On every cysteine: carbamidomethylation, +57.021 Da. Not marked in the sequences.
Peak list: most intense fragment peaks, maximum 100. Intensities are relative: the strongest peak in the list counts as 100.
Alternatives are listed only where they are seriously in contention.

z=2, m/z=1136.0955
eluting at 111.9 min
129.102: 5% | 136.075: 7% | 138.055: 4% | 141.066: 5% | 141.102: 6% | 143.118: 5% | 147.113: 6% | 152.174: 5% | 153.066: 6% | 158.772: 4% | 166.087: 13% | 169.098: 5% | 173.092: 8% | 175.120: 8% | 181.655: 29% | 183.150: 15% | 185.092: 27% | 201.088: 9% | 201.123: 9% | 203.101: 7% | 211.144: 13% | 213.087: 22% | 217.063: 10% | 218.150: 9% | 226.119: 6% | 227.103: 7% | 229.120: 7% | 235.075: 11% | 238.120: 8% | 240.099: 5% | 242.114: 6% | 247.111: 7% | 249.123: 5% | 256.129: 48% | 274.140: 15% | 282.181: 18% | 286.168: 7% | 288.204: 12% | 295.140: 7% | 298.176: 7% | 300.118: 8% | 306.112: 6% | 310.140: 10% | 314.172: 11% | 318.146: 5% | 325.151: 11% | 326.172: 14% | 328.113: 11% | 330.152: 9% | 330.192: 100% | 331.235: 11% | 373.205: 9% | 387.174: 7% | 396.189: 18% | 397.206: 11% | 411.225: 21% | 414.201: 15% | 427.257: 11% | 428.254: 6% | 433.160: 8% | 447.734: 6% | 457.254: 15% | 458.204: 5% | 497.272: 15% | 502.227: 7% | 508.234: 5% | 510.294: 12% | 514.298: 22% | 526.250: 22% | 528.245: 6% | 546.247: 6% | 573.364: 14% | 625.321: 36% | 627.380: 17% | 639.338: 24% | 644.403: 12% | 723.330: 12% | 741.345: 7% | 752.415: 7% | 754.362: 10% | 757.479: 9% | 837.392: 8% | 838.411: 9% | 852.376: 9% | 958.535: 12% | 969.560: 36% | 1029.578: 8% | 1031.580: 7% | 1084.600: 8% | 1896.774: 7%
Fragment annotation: y1-H2O = 129.102, y1 = 147.113, b2-H2O = 185.092, y2-NH3 = 201.123, b2 = 203.101, y2 = 218.150, b3-H2O = 256.129, b3 = 274.140, internal-APL = 282.181, internal-M[Oxidation]SA = 306.112, internal-LAE = 314.172, internal-AVM[Oxidation] = 318.146, internal-PDI = 326.172, internal-DPD = 328.113, y3 = 331.235, b4 = 373.205, internal-PDIA = 397.206, internal-PLAE = 411.225, internal-IAEL = 427.257, b5-H2O = 502.227, internal-PLAEV = 510.294, internal-PDIAE = 526.250, y5 = 573.364, internal-PLAEVD = 625.321, y6-NH3 = 627.380, internal-PDIAEL = 639.338, y6 = 644.403, y7 = 757.479, y9 = 969.560, y10 = 1084.600
Candidate: TTAVM[Oxidation]SAPLAEVDPDIAELLAK
Chance of being right: 0.99
PTMs: oxidation on M5
Theoretical neutral mass: 2270.1716 Da
Share of listed intensity explained: 41%
Bond coverage: 11 of 21
From protein: Serine hydroxymethyltransferase 1 (glyA1, P9WGI9)
Residues: 9-30
Organism: Mycobacterium tuberculosis
Observed mass: 2270.176 Da

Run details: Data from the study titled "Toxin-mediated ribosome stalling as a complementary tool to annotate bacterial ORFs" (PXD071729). Sampled organism(s): Mycobacterium tuberculosis H37Rv. The proteins were cleaved with trypsin. Mass spectrometer: Orbitrap Eclipse.